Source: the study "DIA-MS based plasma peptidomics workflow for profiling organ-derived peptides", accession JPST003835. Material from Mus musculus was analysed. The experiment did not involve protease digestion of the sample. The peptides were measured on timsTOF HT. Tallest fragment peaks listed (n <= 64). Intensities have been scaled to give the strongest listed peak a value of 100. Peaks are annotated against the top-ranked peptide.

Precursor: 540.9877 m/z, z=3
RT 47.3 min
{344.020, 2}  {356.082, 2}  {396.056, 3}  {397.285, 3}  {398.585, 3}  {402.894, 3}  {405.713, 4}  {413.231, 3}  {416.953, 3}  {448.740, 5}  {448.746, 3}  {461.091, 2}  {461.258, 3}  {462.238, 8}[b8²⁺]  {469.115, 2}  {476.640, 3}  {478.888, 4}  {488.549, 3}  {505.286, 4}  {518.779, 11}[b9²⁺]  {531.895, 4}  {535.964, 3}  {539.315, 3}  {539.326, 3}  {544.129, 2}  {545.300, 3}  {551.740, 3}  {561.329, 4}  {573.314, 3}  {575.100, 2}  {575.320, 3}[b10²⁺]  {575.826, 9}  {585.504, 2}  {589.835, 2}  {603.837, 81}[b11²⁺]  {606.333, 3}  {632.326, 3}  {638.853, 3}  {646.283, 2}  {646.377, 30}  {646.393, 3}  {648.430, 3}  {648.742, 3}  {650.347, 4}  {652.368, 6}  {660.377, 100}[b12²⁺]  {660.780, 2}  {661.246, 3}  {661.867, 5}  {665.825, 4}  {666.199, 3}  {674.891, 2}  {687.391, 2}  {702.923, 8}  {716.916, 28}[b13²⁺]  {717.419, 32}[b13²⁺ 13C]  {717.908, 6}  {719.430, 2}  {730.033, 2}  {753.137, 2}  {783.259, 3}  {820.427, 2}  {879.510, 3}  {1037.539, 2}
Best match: AEQTHRSILLGLLLG, 90%
Modifications: none; Formula: C72H125N21O21; Error: +3.3 ppm; Species: Mus musculus; Observed mass: 1619.941 Da; Order not shown by the fragments: A1-I8, L14-G15